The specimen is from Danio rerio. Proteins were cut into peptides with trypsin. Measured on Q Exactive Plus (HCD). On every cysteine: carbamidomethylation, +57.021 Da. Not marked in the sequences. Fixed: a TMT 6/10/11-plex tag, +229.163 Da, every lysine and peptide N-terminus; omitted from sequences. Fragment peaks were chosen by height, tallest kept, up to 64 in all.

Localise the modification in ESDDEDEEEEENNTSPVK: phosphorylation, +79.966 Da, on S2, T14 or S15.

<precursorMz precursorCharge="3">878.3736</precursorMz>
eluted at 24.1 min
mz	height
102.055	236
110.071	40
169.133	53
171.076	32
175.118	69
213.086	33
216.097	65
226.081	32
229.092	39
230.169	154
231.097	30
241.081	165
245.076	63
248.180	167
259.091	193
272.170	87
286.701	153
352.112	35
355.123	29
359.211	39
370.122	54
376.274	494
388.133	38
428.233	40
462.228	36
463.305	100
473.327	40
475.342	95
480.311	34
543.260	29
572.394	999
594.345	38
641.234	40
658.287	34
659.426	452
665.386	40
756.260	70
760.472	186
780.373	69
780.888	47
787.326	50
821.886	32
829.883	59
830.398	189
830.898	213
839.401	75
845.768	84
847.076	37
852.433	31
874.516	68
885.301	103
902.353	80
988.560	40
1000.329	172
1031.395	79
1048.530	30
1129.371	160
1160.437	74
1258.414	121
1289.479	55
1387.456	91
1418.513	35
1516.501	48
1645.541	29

S2 fits y5 at 760.472, b6 at 1000.329 and b7 at 1129.371; the alternative, T14, fails to. y4 at 659.426, y5 at 760.472 and b6 at 1000.329 can be matched with the modification on S2, but not with it on S15. The site turns out to be S2: ES[Phospho]DDEDEEEEENNTSPVK.

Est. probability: 99%
Fragment ions:
376.27: y1
475.34: y2
572.39: y3
286.70: y3 2+
659.43: y4
760.47: y5
874.52: y6
988.56: y7
359.21: b1
641.23: b3
756.26: b4
885.30: b5
1000.33: b6
1129.37: b7
1258.41: b8
1387.46: b9
1516.50: b10
1645.54: b11
428.23: b2-H3PO4
543.26: b3-H3PO4
658.29: b4-H3PO4
787.33: b5-H3PO4
902.35: b6-H3PO4
1031.40: b7-H3PO4
1160.44: b8-H3PO4
1289.48: b9-H3PO4
1418.51: b10-H3PO4
216.10: int(NT)
229.09: int(NN)
231.10: int(EE-CO)
241.08: int(EE-H2O)
245.08: int(DE)
259.09: int(EE)
370.12: int(EEE-H2O)
388.13: int(EEE)
102.06: imm. E
230.17: intact tag